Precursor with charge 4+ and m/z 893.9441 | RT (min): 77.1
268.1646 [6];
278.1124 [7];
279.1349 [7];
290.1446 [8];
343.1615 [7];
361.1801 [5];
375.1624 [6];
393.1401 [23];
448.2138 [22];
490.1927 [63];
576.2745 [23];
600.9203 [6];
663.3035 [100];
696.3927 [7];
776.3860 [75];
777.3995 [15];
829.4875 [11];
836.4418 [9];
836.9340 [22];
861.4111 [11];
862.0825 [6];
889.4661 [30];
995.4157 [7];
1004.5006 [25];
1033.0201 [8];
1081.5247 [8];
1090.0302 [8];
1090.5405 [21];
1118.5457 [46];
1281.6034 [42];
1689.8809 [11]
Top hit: LPGLSIDKPNVYSFGTPYNDIYNDLLSQSADR
ID confidence: 90%
Close rivals: none close
Formula: C160H242N40O53
Theoretical neutral mass: 3571.7471 Da
Mass error: +0.1 ppm
Intensity explained: 89%
Backbone bonds with an ion: 14 of 31
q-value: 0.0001
Precursor neutral mass: 3571.747 Da
Interpreted peaks:
268.1646 [6] (b3);
278.1124 [7] (int YN);
279.1349 [7] (n/a);
290.1446 [8] (y2);
343.1615 [7] (int NDI);
361.1801 [5] (y3);
375.1624 [6] (int PYN);
393.1401 [23] (int YND);
448.2138 [22] (y4);
490.1927 [63] (int PYND);
576.2745 [23] (y5);
600.9203 [6] (n/a);
663.3035 [100] (y6);
696.3927 [7] (b7);
776.3860 [75] (y7);
777.3995 [15] (n/a);
829.4875 [11] (n/a);
836.4418 [9] (b16-H2O(2+));
836.9340 [22] (b16-NH3(2+));
861.4111 [11] (n/a);
862.0825 [6] (n/a);
889.4661 [30] (y8);
995.4157 [7] (n/a);
1004.5006 [25] (y9);
1033.0201 [8] (n/a);
1081.5247 [8] (b20-NH3(2+));
1090.0302 [8] (b20(2+));
1090.5405 [21] (b20(2+) 13C);
1118.5457 [46] (y10);
1281.6034 [42] (y11);
1689.8809 [11] (b16)

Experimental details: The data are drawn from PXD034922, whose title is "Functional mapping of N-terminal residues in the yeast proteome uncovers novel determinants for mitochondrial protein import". In terms of species, the sample is from Saccharomyces cerevisiae. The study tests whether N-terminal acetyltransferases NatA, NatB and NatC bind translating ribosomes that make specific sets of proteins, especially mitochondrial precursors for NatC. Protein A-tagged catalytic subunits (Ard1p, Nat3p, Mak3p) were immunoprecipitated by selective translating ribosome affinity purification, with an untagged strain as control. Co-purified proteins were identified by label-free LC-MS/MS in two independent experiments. Experimental condition: strain: BY4741; material: cells; genotype: ARD1-protein A tagged; treatment: bait Ard1p (NatA); extract: IgG affinity purification of translating ribosomes (sel-TRAP). Peptides were produced with trypsin as the protease. MS instrument: Q Exactive | fragmentation: HCD.